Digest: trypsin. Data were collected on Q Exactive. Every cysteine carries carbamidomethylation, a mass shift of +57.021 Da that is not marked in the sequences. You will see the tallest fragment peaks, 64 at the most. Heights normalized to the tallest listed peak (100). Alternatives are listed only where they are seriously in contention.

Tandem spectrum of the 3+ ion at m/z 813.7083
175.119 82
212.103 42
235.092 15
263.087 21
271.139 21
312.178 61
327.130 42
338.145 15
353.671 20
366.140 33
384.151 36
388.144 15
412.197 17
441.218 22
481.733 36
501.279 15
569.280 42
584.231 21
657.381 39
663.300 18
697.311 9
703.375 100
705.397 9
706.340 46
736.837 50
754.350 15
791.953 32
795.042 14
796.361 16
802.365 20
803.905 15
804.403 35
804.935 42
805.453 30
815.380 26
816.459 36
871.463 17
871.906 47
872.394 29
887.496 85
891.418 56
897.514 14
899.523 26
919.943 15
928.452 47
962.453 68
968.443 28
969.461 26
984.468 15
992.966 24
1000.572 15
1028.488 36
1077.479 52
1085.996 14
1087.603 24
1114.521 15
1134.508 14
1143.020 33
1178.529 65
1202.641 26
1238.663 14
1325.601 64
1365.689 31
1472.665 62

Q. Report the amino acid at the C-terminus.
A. Arginine [R].

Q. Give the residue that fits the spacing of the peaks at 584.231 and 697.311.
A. The separation is 113.080, consistent with leucine or isoleucine (L/I) at residue mass 113.084.

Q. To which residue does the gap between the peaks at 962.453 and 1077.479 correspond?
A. Gap 115.026: aspartate (D), residue mass 115.027.

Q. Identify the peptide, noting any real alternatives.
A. GPGGDAELNGVFFTDAGQHQEHR [secure, 99%]

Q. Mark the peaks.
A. 175.119 = y1, 962.453 = y8, 1178.529 = y10, 1325.601 = y11, 1472.665 = y12, 312.178 = y2, 891.418 = y7, 1077.479 = y9, 736.837 = y12++, 871.906 = y15++, 928.452 = y16++, 706.340 = y5, 327.130 = internal PGGD, 212.103 = b3, 569.280 = y4, 481.733 = y8++, 1028.488 = y18++, 384.151 = b5, 1143.020 = y21++, 366.140 = b5-H2O, 992.966 = y17++, 441.218 = y3, 584.231 = b7, 271.139 = internal NGV, 353.671 = y5++, 663.300 = y11++, 1114.521 = b12, 919.943 = y16-NH3++, 1085.996 = y19++, 1134.508 = y21-NH3++, 697.311 = b8

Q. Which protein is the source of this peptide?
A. SUF system FeS cluster assembly SufBD core domain-containing protein (FRAAL4562, Q0RH30), residues 217 to 239.

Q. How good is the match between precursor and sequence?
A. We calculate m/z 813.7073, so the error is +1.3 ppm.

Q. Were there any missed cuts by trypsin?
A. No site was missed.